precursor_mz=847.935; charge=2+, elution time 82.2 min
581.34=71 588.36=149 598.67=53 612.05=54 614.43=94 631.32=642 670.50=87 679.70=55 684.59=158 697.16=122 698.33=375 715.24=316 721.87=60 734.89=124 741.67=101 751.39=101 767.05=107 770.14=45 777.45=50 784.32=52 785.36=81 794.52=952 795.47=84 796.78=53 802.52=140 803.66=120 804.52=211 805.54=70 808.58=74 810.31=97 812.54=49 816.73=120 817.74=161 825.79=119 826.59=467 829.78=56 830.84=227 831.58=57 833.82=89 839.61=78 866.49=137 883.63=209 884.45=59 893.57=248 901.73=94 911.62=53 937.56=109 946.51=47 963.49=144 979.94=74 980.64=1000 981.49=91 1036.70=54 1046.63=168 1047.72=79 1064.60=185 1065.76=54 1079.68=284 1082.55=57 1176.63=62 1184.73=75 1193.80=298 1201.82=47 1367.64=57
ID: SDSVLNVSVYPSK[Carbamyl]EK
P(correct): 80%
Could also be: SDSVLNVSVYPSKEK[Carbamyl] (confidence 10%)
The doubt is over which residue is modified.
Source protein: Cell wall-associated protease (wprA, P54423); Species: Bacillus subtilis
Annotation, assuming the first:
* 980.64 = y(8)+
* 794.52 = y(6)+
* 631.32 = y(5)+
* 1193.80 = y(10)+
* 1079.68 = y(9)+
* 893.57 = y(7)+
* 804.52 = y(14)++
* 883.63 = b(9)-H2O+
* 1064.60 = b(10)+
* 1046.63 = b(10)-H2O+
* 588.36 = a(6)+
* 802.52 = b(8)+
* 614.43 = y(5)-NH3+
* 981.49 = y(8)+ isotope
* 795.47 = y(6)+ isotope
* 1176.63 = y(10)-NH3+
* 1065.76 = b(10)+ isotope
* 1036.70 = a(10)+
* 777.45 = y(6)-NH3+

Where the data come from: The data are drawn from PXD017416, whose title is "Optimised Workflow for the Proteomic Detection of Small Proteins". The sample was obtained from Bacillus subtilis subsp. subtilis str. 168. Experimental condition: strain: 168 trp+; material: cells; extract: Lys-C digest; method: LTQ Orbitrap Elite, CID. The fragments were produced by CID. Expect fragment mass errors of up to 0.5 m/z.